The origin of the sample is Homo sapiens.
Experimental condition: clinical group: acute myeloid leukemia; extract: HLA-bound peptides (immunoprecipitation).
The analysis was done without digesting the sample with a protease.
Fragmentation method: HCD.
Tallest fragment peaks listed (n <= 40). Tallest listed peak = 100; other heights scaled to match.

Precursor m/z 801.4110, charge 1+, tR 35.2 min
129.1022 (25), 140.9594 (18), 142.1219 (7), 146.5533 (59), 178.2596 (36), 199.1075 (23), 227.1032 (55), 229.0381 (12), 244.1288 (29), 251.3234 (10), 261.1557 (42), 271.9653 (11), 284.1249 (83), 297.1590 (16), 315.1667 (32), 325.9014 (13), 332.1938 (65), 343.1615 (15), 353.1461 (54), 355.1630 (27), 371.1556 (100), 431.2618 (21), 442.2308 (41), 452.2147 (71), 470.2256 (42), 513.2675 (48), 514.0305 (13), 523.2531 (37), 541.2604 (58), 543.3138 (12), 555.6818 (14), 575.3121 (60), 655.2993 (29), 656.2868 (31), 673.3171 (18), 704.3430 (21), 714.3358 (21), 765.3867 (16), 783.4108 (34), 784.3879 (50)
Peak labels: 261.1557 [y2 +NK]; 332.1938 [y3 +A]; 431.2618 [y4 +V]; 575.3121 [y6 +GS]; 227.1032 [b2 +PE]; 284.1249 [b3 +G]; 371.1556 [b4 +S]; 470.2256 [b5 +V]; 541.2604 [b6 +A]; 655.2993 [b7 +N]; 129.1022 [y1-H2O]; 353.1461 [b4-H2O]; 452.2147 [b5-H2O]; 523.2531 [b6-H2O]; 199.1075 [a2]; 343.1615 [a4]; 442.2308 [a5]; 513.2675 [a6]; 783.4108 [parent-H2O]; 784.3879 [parent-NH3]; 244.1288 [int. GSV]; 315.1667 [int. GSVA]
Assignment: PEGSVANK (firm)
Mods: none
Theoretical neutral mass: 800.4028 Da
Cleavages seen: 6 of 7
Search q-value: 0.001